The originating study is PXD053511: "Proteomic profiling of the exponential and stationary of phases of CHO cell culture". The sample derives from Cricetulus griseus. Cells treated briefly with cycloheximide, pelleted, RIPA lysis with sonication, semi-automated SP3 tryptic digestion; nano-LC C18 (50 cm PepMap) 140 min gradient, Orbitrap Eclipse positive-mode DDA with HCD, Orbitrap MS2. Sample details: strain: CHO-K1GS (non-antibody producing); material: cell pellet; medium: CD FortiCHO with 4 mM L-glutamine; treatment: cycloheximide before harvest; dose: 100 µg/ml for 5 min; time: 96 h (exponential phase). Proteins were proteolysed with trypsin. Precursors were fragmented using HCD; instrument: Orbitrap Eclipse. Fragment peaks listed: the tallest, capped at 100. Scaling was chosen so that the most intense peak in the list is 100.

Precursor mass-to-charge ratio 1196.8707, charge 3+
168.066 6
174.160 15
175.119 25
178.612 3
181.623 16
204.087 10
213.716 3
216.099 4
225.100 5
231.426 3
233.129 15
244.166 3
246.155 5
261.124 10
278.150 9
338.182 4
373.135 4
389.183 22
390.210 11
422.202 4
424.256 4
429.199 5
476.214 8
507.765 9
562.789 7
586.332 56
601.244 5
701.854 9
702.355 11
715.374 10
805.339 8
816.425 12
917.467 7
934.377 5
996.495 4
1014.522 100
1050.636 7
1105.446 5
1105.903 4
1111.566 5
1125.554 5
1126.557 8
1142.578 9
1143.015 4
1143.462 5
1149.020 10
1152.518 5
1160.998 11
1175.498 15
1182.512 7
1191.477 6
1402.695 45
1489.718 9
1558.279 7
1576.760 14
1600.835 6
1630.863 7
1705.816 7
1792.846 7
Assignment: GGEELDGFEGEASSTSMISGASSPYQPTTEPVSQR 90%
Modifications: none | Precursor error: +1.6 ppm | Bond coverage: 16 of 34 | Measured neutral mass: 3587.590 Da
Peak assignments: 1014.522 = y9 | 586.332 = y5 | 1402.695 = y12 | 175.119 = y1 | 389.183 = internal-PYQ | 233.129 = internal-PY-28 | 1576.760 = y14 | 816.425 = y7 | 702.355 = y12^2 13C | 390.210 = y3 | 715.374 = y6 | 261.124 = internal-PY | 1489.718 = y13 | 507.765 = y9^2 | 701.854 = y12^2 | 1142.578 = y10 | 476.214 = internal-SPYQ | 805.339 = b8 | 917.467 = y8 | 562.789 = y10-18^2 | 1191.477 = b12 | 429.199 = internal-GEEL | 1125.554 = y10-17 | 934.377 = b9 | 601.244 = b6 | 373.135 = b4 | 216.099 = a3